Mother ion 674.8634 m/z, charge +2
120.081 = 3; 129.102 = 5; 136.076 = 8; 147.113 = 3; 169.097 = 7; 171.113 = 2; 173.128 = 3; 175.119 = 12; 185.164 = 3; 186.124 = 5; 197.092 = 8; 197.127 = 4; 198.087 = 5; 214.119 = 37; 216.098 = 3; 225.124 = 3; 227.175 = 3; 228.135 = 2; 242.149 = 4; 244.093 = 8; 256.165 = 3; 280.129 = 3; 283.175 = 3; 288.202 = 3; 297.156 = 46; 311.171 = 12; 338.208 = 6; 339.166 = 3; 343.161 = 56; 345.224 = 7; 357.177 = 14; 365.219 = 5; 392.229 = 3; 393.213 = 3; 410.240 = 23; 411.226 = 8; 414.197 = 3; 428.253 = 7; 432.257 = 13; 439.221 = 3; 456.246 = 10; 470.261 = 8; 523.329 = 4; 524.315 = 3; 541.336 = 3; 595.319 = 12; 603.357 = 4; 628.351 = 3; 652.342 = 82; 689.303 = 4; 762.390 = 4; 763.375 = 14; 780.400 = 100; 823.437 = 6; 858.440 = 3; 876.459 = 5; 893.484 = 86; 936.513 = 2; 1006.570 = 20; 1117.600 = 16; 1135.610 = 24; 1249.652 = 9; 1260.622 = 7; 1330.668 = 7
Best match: VNT[Formyl]LLQGYSGIR [90%]
Mods: formylation on T3
Molecular formula: C59H97N17O19
Theoretical neutral mass: 1347.7147 Da
Precursor error: -1.8 ppm
Observed mass: 1347.712 Da
Order taken from the database: none
Marked peaks: 136.08 (imm. Y), 171.11 (internal GI), 175.12 (y1), 186.12 (a2), 197.09 (b2-NH3), 214.12 (b2), 216.10 (internal NT[Formyl]-CO), 227.18 (internal LL), 242.15 (internal LQ), 244.09 (internal NT[Formyl]), 288.20 (y2), 339.17 (internal NT[Formyl]L-H2O), 343.16 (b3), 345.22 (y3), 357.18 (internal NT[Formyl]L), 428.25 (a4), 432.26 (y4), 439.22 (b4-NH3), 456.25 (b4), 470.26 (internal NT[Formyl]LL), 595.32 (y5), 652.34 (y6), 762.39 (y7-H2O), 763.38 (y7-NH3), 780.40 (y7), 876.46 (y8-NH3), 893.48 (y8), 1006.57 (y9), 1117.60 (y10-H2O), 1135.61 (y10), 1249.65 (y11)

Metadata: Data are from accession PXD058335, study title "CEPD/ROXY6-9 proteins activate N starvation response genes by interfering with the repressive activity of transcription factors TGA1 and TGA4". The sample comes from Arabidopsis thaliana. The sample: strain: Col-0; material: root; treatment: biotin 150 µM, 1 h; extract: streptavidin pull-down of biotinylated proteins. Enzyme: trypsin. Acquired on Q Exactive HF. Where isotope peaks gave a fragment's charge, it was converted to its singly charged m/z.